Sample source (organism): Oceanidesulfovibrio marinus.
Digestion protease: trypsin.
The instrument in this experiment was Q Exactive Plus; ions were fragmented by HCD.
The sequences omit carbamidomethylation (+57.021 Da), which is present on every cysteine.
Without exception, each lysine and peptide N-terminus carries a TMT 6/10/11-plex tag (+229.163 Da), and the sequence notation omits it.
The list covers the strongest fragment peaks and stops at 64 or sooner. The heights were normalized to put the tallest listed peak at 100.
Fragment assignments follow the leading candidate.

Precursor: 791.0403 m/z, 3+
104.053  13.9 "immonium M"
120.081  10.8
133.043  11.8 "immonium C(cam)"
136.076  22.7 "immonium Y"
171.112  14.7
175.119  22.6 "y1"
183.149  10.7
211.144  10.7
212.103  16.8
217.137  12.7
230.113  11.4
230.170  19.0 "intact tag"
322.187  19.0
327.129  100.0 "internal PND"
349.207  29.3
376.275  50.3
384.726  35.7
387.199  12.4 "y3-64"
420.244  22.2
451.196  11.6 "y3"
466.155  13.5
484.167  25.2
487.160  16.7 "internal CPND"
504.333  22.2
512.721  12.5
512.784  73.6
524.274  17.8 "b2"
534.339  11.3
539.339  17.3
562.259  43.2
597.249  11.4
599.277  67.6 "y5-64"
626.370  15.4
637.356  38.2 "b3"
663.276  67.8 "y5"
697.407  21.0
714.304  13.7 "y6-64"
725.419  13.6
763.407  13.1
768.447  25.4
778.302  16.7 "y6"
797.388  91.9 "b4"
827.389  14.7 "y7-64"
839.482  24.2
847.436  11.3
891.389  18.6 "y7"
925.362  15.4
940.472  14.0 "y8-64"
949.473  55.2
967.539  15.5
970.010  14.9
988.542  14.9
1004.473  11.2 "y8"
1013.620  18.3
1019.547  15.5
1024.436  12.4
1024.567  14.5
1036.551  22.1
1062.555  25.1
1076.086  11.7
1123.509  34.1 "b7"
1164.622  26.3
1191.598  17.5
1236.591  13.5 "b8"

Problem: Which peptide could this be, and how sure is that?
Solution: MYICPNDLMILDPDEM(ox)R
Chance of being right: 0.99
Could also be: none

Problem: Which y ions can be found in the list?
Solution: y1, y3, y5, y6, y7 and y8.

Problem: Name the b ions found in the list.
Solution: b2, b3, b4, b7 and b8.

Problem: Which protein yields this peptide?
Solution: Adenylyl-sulfate reductase subunit beta (aprB, A0A6P1ZM66), residues 22 to 38.